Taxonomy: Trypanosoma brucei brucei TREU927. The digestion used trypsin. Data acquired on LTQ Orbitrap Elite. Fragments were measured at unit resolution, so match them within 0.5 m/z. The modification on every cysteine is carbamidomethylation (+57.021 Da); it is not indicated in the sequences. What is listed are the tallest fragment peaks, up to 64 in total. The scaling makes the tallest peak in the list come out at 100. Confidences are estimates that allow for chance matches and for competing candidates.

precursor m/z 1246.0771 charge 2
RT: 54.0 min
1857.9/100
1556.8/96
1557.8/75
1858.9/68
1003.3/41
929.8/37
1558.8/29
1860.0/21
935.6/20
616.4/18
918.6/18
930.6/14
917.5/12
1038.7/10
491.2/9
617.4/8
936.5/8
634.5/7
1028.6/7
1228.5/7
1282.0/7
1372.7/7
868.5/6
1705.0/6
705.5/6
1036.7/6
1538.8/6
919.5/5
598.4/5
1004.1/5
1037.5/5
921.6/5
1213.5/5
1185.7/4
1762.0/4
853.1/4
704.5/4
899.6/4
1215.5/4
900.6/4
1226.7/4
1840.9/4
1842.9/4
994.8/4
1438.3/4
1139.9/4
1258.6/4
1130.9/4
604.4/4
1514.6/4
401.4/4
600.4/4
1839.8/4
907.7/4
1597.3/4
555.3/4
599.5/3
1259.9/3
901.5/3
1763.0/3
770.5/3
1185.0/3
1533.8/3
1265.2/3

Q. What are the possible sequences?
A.
* VNTTAFPGFPSNTECYTLGASEK | 99%

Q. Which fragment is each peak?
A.
1857.9  y17+
1556.8  y14+
1557.8  y14+ isotope
1858.9  y17+ isotope
1003.3  y18++
929.8  y17++
935.6  b9+
616.4  b6-H2O+
918.6  b9-NH3+
917.5  b9-H2O+
1038.7  y19++
491.2  y5+
936.5  b9+ isotope
634.5  b6+
1028.6  y9+
1372.7  y12+
868.5  y8+
705.5  y7+
1538.8  y14-H2O+
919.5  b9-NH3+ isotope
1258.6  y11+
604.4  y6+
1839.8  y17-H2O+
907.7  a9+
770.5  b8-H2O+

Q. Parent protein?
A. RESC1/2 CYTH-like domain-containing protein (Tb07.22O10.680, Q57XL7), residues 173 to 195.

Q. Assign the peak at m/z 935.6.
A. The ion at m/z 935.6 is b9+, corresponding to the first 9 residues (VNTTAFPGF), charge 1+.